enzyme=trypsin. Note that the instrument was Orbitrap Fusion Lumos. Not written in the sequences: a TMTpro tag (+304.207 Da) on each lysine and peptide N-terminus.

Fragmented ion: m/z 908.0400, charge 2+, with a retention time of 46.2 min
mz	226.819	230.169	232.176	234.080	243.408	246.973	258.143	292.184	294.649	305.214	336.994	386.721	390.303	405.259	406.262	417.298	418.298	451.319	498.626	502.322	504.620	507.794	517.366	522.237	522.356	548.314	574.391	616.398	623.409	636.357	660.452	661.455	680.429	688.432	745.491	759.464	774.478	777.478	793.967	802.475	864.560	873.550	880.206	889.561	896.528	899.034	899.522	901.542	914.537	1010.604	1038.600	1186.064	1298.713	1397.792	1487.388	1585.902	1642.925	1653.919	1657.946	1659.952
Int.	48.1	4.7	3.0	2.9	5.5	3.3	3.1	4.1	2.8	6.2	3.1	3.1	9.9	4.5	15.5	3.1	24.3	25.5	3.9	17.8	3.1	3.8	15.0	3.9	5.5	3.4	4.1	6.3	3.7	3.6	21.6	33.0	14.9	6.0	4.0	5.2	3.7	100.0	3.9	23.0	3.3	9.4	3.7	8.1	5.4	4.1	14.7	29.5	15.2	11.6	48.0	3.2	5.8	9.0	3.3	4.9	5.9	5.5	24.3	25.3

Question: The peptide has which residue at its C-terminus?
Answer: Lysine [K].

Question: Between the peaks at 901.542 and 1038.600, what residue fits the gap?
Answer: Gap of 137.058 observed, consistent with residue mass 137.059 for histidine (H).

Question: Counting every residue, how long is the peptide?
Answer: Length: 12 residues.

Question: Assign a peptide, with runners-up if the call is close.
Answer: IVGNNVHPGTAK (secure, 99%)

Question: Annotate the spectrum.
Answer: tag ion 305.214 | a(1) 390.303 | b(1) 418.298 | y(1) 451.319 | b(2) 517.366 | y(2) 522.356 | b(3) 574.391 | y(3) 623.409 | y(4) 680.429 | b(4) 688.432 | y(5)-H2O 759.464 | a(5) 774.478 | y(5) 777.478 | b(5) 802.475 | a(6) 873.550 | y(6)-H2O 896.528 | parent-H2O^2 899.034 | parent-NH3^2 899.522 | b(6) 901.542 | y(6) 914.537 | a(7) 1010.604 | b(7) 1038.600 | y(10) 1298.713 | y(11) 1397.792

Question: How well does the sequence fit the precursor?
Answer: Calculation gives m/z 908.0403, hence an error of -0.3 ppm.

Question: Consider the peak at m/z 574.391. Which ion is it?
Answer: The ion at m/z 574.391 is b(3), corresponding to the first 3 residues (IVG), charge 1+.